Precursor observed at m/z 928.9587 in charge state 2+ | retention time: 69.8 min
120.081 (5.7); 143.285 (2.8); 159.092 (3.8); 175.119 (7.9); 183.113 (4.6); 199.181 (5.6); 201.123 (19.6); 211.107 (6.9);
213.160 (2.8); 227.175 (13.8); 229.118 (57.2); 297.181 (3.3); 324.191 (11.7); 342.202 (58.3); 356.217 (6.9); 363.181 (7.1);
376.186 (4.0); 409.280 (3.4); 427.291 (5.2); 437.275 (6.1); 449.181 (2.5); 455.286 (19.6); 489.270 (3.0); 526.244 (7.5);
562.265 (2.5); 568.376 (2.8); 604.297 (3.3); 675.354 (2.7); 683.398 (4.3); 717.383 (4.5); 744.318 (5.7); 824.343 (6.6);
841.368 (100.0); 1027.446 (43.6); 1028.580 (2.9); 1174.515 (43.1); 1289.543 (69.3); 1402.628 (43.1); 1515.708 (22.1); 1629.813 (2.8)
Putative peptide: EVILLDFWPSMYGMR
Est. probability: 99%
Lower-ranked matches: n/a
Mods: none
Precursor mass error: +1.5 ppm
Share of listed intensity explained: 94%
Bonds covered: 11 of 14
Residues the ladder does not order: E1-V2, S10-M11, G13-M14
Annotation: 841.368 y7; 1289.543 y10; 342.202 b3; 229.118 b2; 1027.446 y8; 1174.515 y9; 1402.628 y11; 1515.708 y12; 455.286 b4; 201.123 a2; 227.175 int. IL; 324.191 b3-18; 175.119 y1; 526.244 y4; 363.181 y3; 211.107 b2-18; 824.343 y7-17; 437.275 b4-18; 744.318 y6; 120.081 immonium F; 199.181 int. IL-28; 427.291 a4; 683.398 b6; 376.186 int. LDF; 159.092 immonium W; 489.270 int. LLDF; 213.160 int. VI; 568.376 b5; 562.265 int. LDFW; 449.181 int. DFW

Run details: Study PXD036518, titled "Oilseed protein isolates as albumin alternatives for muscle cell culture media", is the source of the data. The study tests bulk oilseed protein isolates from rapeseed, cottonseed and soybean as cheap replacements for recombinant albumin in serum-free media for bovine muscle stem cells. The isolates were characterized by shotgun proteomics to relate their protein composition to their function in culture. The sample: organism: Brassica napus; material: rapeseed protein isolate; extract: alkaline extraction, acid precipitation, soluble at pH 7.2, ultrafiltration 3 kDa. The proteins underwent trypsin digestion. Acquisition details: instrument Orbitrap Exploris 480, fragmentation HCD.